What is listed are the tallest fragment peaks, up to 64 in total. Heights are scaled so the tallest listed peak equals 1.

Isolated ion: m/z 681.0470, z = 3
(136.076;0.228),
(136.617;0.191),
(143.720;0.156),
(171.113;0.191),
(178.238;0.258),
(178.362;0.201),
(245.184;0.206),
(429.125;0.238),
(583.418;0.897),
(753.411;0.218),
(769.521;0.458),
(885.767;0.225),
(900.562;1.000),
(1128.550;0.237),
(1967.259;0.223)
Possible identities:
1) AVENISDEVAIMSVPLILK, probability 60%
Marked peaks:
583.42 y5
769.52 y7 +SV
900.56 y8 +M
171.11 b2 +AV

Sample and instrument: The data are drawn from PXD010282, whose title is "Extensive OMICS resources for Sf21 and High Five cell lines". Species in the dataset: Spodoptera frugiperda and Trichoplusia ni. Recorded for this sample: strain: High Five; material: cells; extract: tryptic peptides, high pH reversed-phase prefractionated; method: MaxQuant Andromeda peak list, HCD FTMS. Peptides were generated by digestion with trypsin. The software merged each recognised isotope cluster into one peak at charge 1.